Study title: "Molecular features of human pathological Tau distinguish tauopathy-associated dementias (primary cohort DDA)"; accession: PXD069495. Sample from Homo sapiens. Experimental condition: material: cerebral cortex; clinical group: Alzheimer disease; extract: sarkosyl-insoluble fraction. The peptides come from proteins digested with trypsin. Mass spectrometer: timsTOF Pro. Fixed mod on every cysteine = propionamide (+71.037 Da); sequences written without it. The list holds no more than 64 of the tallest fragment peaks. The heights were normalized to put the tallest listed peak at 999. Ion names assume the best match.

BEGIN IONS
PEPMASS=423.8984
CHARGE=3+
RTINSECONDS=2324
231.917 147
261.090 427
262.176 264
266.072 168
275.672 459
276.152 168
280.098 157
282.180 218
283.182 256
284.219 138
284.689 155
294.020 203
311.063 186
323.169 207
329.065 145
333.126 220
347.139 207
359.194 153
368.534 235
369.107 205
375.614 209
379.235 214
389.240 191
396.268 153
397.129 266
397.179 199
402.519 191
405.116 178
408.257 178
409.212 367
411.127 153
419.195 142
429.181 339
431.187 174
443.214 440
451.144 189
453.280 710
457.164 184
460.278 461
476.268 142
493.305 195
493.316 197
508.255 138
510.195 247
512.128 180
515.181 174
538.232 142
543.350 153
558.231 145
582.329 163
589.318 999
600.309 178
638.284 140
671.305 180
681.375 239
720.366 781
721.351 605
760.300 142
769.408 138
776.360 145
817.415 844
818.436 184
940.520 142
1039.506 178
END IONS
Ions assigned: 276.152: y2 +EK, 389.240: y3 +I, 460.278: y4 +A, 589.318: y5 +E, 720.366: y6 +M, 817.415: y7 +P, 409.212: y7(2+), 453.280: b5, 275.672: b6(2+) +P, 681.375: b7 +M, 323.169: b4-NH3, 429.181: int(PMEA), 443.214: int(EAIE), 671.305: int(PMEAIE)
Proposed peptide: GKGPLPMEAIEK 99%
Modifications: none; Elemental formula: C56H96N14O17S; Mass error: -5.1 ppm; Intensity explained: 40%; Cleavages seen: 6 of 11; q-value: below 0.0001